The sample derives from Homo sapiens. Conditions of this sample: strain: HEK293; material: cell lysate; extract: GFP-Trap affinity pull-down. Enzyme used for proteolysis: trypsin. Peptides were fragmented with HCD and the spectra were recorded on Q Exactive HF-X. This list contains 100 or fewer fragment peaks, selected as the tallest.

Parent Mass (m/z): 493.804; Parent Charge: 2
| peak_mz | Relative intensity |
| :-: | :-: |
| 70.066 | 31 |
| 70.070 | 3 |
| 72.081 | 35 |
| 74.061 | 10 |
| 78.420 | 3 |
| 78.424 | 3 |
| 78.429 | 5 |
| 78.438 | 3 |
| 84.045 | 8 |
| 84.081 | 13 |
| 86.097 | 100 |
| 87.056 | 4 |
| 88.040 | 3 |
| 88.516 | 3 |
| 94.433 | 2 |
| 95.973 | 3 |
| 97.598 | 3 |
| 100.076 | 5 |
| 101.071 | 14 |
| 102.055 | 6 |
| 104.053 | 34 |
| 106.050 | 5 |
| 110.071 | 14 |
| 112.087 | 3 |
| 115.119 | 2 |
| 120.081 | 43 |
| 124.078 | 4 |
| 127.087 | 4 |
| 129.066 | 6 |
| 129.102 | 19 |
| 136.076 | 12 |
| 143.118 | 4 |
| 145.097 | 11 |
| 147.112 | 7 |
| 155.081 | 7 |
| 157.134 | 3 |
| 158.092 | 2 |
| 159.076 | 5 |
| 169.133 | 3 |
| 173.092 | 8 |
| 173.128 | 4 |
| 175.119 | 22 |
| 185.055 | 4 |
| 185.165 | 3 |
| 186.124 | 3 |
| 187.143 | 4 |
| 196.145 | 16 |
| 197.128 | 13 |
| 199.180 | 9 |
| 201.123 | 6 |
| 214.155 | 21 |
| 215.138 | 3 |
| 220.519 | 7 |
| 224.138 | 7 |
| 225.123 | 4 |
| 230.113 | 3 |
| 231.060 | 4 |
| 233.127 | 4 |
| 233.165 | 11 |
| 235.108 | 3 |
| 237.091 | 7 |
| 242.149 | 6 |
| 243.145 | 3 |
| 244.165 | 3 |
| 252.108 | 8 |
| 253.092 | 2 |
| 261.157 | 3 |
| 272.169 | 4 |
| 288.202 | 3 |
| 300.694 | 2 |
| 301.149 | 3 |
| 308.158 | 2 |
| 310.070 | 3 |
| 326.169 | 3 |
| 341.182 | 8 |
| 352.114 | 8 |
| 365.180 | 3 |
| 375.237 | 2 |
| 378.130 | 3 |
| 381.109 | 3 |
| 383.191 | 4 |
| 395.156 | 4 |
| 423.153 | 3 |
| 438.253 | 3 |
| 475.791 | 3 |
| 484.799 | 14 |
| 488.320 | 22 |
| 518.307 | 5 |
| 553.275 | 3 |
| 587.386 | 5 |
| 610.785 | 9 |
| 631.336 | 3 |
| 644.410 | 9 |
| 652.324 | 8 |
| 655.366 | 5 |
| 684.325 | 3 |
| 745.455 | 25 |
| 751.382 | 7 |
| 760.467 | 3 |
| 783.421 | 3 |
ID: QITGVSILR
Reliability: 0.99
PTMs: none
Calculated mass: 985.5920 Da
Explained intensity: 39%
Bonds covered: 6 of 8
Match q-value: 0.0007
Precursor neutral mass: 985.593 Da
Peak labels:
y1 175.119
y2 288.202
y4 488.320
y5 587.386
y6 644.410
y7 745.455
b2 242.149
y1-17 158.092
b2-18 224.138
b2-17 225.123
b3-17 326.169
b4-17 383.191
a1 101.071
a2 214.155
precursor-18^2 484.799
immonium V 72.081
immonium T 74.061
immonium Q-17 84.045
immonium L/I 86.097
immonium R-17 112.087